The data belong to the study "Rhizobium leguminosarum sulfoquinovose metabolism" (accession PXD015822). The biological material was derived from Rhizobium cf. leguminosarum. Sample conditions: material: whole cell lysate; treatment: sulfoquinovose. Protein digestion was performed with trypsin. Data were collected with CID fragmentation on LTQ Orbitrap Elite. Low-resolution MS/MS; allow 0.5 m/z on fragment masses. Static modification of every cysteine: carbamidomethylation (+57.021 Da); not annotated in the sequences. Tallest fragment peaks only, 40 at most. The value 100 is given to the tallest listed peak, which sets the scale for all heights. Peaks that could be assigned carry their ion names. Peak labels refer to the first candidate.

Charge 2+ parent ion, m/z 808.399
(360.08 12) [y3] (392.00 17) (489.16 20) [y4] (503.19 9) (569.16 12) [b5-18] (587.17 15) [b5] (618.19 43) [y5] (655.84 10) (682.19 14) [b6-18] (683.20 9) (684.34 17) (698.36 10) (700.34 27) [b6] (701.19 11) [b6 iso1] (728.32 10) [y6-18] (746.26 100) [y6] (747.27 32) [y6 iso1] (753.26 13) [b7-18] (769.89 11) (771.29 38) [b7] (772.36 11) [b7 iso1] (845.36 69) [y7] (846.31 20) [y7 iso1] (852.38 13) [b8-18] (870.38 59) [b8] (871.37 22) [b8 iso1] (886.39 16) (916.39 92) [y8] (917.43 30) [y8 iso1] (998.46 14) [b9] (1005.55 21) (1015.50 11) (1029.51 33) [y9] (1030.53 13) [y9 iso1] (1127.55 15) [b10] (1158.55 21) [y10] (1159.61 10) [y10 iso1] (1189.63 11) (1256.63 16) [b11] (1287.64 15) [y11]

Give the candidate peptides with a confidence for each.
SQLEEIAVQEENAR
Estimated confidence: 99%

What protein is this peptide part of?
Chromosome partition protein Smc (smc, A0A6N9ZBZ3, Rhizobium laguerreae), residues 720 to 733.

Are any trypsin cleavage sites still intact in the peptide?
Zero.